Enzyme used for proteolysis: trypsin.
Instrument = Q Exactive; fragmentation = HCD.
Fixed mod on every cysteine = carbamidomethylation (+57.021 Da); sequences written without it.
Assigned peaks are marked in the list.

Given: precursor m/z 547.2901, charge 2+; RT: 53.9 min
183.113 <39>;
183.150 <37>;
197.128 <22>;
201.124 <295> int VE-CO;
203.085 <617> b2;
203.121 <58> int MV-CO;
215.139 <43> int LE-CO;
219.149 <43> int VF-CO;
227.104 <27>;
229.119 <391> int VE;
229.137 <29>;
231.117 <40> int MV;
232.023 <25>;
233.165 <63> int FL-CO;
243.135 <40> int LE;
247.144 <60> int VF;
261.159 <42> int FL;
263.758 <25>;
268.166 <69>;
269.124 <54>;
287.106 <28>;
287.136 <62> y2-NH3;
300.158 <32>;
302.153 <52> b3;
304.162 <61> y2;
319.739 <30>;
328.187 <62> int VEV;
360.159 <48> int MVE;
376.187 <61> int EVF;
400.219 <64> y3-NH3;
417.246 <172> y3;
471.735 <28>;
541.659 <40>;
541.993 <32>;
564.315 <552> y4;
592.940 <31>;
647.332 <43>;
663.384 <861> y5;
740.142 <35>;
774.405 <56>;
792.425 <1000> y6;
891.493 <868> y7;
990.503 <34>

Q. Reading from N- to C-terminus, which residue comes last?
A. That is arginine (R).

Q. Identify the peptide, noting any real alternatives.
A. AMVEVFLER, 0.99